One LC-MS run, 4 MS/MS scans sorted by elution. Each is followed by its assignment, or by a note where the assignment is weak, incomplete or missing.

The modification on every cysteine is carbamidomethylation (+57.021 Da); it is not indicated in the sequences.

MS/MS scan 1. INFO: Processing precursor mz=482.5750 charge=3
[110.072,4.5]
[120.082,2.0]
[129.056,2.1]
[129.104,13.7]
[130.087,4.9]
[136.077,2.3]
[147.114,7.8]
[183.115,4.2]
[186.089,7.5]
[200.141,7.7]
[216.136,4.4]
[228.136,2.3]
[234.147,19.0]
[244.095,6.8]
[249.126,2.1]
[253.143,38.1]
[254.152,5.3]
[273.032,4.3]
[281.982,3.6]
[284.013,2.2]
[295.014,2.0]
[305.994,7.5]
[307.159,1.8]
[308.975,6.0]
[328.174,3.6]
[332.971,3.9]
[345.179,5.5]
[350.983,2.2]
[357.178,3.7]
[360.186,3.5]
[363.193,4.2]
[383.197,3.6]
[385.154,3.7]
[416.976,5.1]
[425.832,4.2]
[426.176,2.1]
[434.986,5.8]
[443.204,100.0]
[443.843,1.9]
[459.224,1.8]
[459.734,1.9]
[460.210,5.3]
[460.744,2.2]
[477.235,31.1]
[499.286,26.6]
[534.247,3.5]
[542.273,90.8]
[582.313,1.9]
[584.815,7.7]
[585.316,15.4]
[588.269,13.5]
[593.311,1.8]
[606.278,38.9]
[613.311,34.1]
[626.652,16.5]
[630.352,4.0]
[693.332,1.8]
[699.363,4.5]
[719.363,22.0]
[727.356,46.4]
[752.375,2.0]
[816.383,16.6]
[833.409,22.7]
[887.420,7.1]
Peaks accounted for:
y1 +K: 147.114
y2 +S: 234.147
y3 +E: 363.193
y4 +N: 477.235
y5 +E: 606.278
y6 +L: 719.363
y6++: 360.186
y7 +N: 833.409
b3 +RNG: 328.174
b4 +D: 443.204
b5 +V: 542.273
b6 +A: 613.311
b6++: 307.159
b7 +N: 727.356
y1-H2O: 129.104
y1-NH3: 130.087
y2-H2O: 216.136
y3-H2O: 345.179
y4-H2O: 459.224
y4-NH3: 460.210
y5-H2O: 588.269
y7-NH3: 816.383
y8-NH3: 887.420
b2-H2O: 253.143
b4-NH3: 426.176
a6: 585.316
a7: 699.363
int AN: 186.089
int NL-CO: 200.141
int NL: 228.136
int EN: 244.095
int NLE: 357.178
Candidates, best first: {"RNGDVANLENESK": 0.99}

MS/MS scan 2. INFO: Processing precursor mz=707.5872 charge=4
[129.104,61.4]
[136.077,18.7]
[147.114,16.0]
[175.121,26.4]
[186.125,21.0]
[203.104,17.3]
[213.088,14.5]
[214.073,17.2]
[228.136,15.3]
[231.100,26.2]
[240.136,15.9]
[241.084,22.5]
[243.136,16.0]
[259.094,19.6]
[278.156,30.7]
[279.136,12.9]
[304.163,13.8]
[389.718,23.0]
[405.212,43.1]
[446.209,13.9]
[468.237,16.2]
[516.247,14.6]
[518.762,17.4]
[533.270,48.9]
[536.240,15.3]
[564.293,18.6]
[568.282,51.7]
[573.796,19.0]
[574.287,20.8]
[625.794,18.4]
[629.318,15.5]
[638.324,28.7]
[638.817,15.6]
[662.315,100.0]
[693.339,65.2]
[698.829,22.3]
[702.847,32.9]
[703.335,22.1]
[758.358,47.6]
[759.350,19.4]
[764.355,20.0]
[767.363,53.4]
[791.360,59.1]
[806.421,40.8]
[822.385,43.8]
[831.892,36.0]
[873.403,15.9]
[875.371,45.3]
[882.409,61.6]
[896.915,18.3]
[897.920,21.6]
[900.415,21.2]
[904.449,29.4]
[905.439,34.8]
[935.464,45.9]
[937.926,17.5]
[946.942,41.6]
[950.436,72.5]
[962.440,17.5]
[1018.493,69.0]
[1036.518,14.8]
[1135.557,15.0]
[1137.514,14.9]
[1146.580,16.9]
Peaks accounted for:
y1 +R: 175.121
y2 +E: 304.163
y3 +T: 405.212
y3++: 203.104
y4 +Q: 533.270
y5 +E: 662.315
y6 +E: 791.360
y7 +L: 904.449
y8 +N: 1018.493
y9 +K: 1146.580
y9++: 573.796
y10++ +E: 638.324
y11++ +E: 702.847
y12++ +E: 767.363
y13++ +E: 831.892
y14++ +T: 882.409
y15++ +E: 946.942
y22+++: 900.415
b4++: 243.136
b15++: 905.439
b16++ +N: 962.440
y4-NH3: 516.247
y10-H2O++: 629.318
y12-H2O++: 758.358
y14-H2O++: 873.403
y15-H2O++: 937.926
b10-H2O++: 574.287
b11-H2O++: 638.817
b15-NH3++: 896.915
parent-NH3++++: 703.335
int ET-H2O: 213.088
int NL: 228.136
int ET: 231.100
int EE-H2O: 241.084
int EE: 259.094
Candidates, best first: {"KLN[+0.9840]QHAELETEEEEKNLEEQTER": 0.50, "KLNQ[+0.9840]HAELETEEEEKNLEEQTER": 0.25, "KLNQHAELETEEEEKNLEEQTER at M+1": 0.15}

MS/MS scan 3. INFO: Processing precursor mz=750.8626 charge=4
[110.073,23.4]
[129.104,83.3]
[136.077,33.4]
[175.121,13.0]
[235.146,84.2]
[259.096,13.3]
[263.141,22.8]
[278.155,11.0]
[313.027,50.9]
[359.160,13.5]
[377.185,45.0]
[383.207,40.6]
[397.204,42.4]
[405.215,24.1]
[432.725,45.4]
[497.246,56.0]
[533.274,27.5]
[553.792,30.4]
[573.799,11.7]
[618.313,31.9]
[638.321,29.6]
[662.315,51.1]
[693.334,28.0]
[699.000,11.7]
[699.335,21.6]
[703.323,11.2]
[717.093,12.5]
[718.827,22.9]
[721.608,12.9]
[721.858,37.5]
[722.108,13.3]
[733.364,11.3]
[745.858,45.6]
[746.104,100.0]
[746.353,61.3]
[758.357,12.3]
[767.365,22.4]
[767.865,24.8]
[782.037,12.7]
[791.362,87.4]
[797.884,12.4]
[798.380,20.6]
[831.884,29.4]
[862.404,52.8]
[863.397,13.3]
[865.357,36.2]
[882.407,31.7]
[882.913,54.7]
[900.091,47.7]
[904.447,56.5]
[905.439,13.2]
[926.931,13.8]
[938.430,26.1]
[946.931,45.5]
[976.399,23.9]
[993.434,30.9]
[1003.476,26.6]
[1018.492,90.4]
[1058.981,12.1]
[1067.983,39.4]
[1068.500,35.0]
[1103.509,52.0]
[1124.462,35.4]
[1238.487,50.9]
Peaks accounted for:
y1 +R: 175.121
y3 +TE: 405.215
y4 +Q: 533.274
y5 +E: 662.315
y6 +E: 791.362
y7 +L: 904.447
y8 +N: 1018.492
y9++ +K: 573.799
y10++ +E: 638.321
y12++ +EE: 767.365
y13++ +E: 831.884
y14++ +T: 882.407
y15++ +E: 946.931
y16++ +L: 1003.476
y18++ +AE: 1103.509
y21+++ +NQH: 862.404
y22+++ +L: 900.091
y12-H2O++: 758.357
y15-NH3++: 938.430
y17-H2O++: 1058.981
parent-H2O++++: 746.353
int EQT: 359.160
imm. H: 110.073
y12++ M+1: 767.865
y14++ M+1: 882.913
Candidates, best first: {"SSKLNQHAELETEEEEKNLEEQTER": 0.99}

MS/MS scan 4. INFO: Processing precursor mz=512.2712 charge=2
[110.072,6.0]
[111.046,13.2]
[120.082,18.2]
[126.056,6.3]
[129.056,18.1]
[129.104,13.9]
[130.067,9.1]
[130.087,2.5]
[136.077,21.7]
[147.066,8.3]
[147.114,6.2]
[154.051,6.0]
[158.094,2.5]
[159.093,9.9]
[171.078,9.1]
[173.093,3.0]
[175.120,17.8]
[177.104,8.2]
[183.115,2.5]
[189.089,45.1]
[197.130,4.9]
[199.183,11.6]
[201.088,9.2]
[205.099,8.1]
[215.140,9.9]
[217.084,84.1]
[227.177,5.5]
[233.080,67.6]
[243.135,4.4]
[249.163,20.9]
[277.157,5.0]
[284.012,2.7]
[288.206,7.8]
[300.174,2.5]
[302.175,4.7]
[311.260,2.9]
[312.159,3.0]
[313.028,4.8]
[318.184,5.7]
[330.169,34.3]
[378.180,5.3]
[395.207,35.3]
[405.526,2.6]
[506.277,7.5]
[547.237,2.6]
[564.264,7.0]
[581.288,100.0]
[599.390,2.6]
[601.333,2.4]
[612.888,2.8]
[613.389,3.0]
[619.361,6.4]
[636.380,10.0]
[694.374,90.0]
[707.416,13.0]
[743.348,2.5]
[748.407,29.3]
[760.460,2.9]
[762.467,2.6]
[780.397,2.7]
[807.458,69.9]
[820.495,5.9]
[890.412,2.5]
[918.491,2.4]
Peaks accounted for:
y1 +R: 175.120
y3 +GY: 395.207
y4 +W: 581.288
y5 +L: 694.374
y6 +I: 807.458
b2 +SE: 217.084
b3 +I: 330.169
y1-NH3: 158.094
y3-NH3: 378.180
y4-NH3: 564.264
y7-H2O: 918.491
b3-H2O: 312.159
a2: 189.089
a3: 302.175
int IL-CO: 199.183
int EI-CO: 215.140
int IL: 227.177
int EI: 243.135
int LW: 300.174
imm. Y: 136.077
imm. W: 159.093
Candidates, best first: {"SEILWGYR": 0.99}

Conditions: Source organism: Homo sapiens. Note that fragmentation was by HCD.